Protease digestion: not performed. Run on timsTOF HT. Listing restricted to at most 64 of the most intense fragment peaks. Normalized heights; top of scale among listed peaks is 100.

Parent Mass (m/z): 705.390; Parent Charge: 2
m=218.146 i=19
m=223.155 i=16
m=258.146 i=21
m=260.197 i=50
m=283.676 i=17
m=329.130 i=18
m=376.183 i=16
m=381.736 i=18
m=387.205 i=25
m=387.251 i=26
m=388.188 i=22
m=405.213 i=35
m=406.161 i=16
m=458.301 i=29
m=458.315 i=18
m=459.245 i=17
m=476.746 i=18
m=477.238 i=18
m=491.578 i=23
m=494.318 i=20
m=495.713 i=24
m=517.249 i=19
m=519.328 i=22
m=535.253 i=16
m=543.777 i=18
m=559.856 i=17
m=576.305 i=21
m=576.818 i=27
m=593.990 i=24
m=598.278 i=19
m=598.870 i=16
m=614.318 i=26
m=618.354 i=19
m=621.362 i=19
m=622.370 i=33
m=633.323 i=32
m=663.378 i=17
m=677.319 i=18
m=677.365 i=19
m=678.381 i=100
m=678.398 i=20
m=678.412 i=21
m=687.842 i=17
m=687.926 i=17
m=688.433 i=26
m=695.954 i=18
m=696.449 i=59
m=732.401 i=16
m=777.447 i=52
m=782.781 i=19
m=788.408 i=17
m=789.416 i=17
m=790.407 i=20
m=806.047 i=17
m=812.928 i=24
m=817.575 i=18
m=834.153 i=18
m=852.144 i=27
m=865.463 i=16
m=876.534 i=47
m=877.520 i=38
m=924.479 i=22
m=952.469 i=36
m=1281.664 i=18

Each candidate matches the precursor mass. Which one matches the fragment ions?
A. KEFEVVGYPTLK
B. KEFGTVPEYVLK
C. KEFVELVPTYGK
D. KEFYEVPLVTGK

KEFEVVGYPTLK, listed as A. Series b and y, matched ions: 15 for A, 5 for B, 6 for C and 4 for D.

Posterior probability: 99%
Assignments: 258.146: b2; 260.197: y2; 387.205: b3-H2O; 388.188: b3-NH3; 405.213: b3; 406.161: EFE internal; 458.301: y4; 476.746: b8²⁺; 576.818: y10²⁺; 621.362: y5; 633.323: b5; 678.381: y6; 732.401: b6; 777.447: y7; 789.416: b7; 876.534: y8; 924.479: a8; 952.469: b8; 1281.664: y11